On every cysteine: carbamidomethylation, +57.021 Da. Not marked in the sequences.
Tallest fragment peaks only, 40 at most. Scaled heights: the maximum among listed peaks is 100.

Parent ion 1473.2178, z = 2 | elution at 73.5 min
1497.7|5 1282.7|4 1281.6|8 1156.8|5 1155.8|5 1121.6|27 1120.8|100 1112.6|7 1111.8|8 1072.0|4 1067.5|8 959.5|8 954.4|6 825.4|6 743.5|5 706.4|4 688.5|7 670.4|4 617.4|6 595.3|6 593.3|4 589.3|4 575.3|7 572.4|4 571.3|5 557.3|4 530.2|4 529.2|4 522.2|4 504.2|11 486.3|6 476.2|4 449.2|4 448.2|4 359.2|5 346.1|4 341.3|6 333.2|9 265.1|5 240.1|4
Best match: GTVTYIAPPGNYTITDTILETEFDGEK (98%)
Matched intensity: 62%; Cleavages seen: 12 of 26; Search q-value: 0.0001; Protein match: H(+)-transporting two-sector ATPase (A0A913Y134); Position in protein: 178-204; Organism: Exaiptasia diaphana; Order not fixed by the main ion series: G1-T4, I6-A7, P9-I14, T15-D16, T17-I18, T21-E22, G25-K27
Matched peaks:
1497.7|5[y13] 1282.7|4[y11 iso1] 1281.6|8[y11] 1156.8|5[unknown] 1155.8|5[unknown] 1121.6|27[unknown] 1120.8|100[y20²⁺] 1112.6|7[unknown] 1111.8|8[unknown] 1072.0|4[y19²⁺] 1067.5|8[y9] 959.5|8[unknown] 954.4|6[y8] 825.4|6[y7] 743.5|5[unknown] 706.4|4[b7] 688.5|7[b7-H2O] 670.4|4[unknown] 617.4|6[b6-H2O] 595.3|6[y5] 593.3|4[unknown] 589.3|4[unknown] 575.3|7[unknown] 572.4|4[unknown] 571.3|5[unknown] 557.3|4[unknown] 530.2|4[unknown] 529.2|4[unknown] 522.2|4[b5] 504.2|11[b5-H2O] 486.3|6[unknown] 476.2|4[unknown] 449.2|4[unknown] 448.2|4[y4] 359.2|5[b4] 346.1|4[unknown] 341.3|6[b4-H2O] 333.2|9[y3] 265.1|5[unknown] 240.1|4[b3-H2O]

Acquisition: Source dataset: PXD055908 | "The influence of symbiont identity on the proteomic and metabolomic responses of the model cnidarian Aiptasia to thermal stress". The sample derives from Exaiptasia diaphana. For digestion, trypsin was used. Fragmentation: HCD; instrument: Orbitrap Fusion Lumos. Fragment masses are of low resolution, good to about 0.5 m/z.